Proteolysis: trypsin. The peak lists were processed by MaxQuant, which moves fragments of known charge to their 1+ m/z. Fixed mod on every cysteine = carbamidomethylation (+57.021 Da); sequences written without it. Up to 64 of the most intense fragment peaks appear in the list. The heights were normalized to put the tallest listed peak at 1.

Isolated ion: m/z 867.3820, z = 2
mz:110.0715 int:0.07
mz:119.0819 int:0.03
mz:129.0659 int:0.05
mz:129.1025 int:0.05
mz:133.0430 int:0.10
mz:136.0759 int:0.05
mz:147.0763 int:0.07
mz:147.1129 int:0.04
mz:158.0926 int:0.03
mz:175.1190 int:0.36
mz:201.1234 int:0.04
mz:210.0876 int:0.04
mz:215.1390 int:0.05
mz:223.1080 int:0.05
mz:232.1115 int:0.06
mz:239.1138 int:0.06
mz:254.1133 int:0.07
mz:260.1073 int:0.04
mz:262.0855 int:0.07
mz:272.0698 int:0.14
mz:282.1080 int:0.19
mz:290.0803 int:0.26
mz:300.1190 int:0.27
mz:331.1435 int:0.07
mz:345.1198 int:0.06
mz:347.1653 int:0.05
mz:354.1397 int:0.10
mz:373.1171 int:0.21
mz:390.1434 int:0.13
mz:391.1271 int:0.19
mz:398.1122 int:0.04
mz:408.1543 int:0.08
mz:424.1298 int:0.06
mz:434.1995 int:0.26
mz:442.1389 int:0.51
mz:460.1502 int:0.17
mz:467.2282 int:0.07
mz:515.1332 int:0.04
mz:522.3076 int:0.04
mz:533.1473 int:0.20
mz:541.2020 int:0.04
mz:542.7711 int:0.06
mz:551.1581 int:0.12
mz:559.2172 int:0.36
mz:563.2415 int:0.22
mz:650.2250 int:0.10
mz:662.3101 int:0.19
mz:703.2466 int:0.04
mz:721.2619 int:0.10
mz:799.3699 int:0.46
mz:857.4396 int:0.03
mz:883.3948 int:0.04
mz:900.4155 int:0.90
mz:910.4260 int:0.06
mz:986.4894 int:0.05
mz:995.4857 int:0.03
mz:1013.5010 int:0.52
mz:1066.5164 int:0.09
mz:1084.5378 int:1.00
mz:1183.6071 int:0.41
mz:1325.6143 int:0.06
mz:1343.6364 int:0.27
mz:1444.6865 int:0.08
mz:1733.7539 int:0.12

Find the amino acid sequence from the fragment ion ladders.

The uncharged mass of the precursor at m/z 867.3820 (2+) is 1732.749 Da.

y ladder from the C-terminus, baseline water + proton = 19.018:
y1 175.1190: +156.1012 = R
y3 347.1653: +172.0463 = a gap that could be D + G
y4 434.1995: +87.0342 = S
y5 563.2415: +129.0420 = E
y6 662.3101: +99.0686 = V
y7 799.3699: +137.0598 = H
y8 900.4155: +101.0456 = T
y9 1013.5010: +113.0855 = L/I
y10 1084.5378: +71.0368 = A
y11 1183.6071: +99.0693 = V
y12 1343.6364: +160.0293 = C(+57.02)
y13 1444.6865: +101.0501 = T
Gap between the last y ion and the whole peptide (MH+): 289.07 = a gap that could be C(+57.02) + E

b ions in order from the N-terminus, measured from a proton (1.007):
b2 290.0803: +289.0730 = a gap that could be C(+57.02) + E
b3 391.1271: +101.0468 = T
b4 551.1581: +160.0310 = C(+57.02)
b5 650.2250: +99.0669 = V
b6 721.2619: +71.0369 = A

Sequence with mass gaps: <289.0730>TCVALTHVES<172.0463>R. Each L may be isoleucine.

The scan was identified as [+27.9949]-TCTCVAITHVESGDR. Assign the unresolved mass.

The gap of 289.0730 is [+27.9949]-TC[+57.0215], calculated 289.073.
The gap of 172.0463 is GD, calculated 172.048.
The peptide's calculated mass is 1732.751 Da.

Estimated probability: 0.90
Annotation: 110.0715 imm H; 133.0430 imm C(cam); 158.0926 y1-NH3; 175.1190 y1; 215.1390 internal IT; 232.1115 internal CV-CO; 239.1138 internal TH; 260.1073 internal CV; 262.0855 a2; 272.0698 b2-H2O; 290.0803 b2; 331.1435 internal CVA; 347.1653 y3; 373.1171 b3-H2O; 391.1271 b3; 434.1995 y4; 467.2282 internal THVE; 533.1473 b4-H2O; 542.7711 y10(2+); 551.1581 b4; 563.2415 y5; 650.2250 b5; 662.3101 y6; 703.2466 b6-H2O; 721.2619 b6; 799.3699 y7; 883.3948 y8-NH3; 900.4155 y8; 995.4857 y9-H2O; 1013.5010 y9; 1084.5378 y10; 1183.6071 y11; 1325.6143 y12-H2O; 1343.6364 y12; 1444.6865 y13; 1733.7539 prec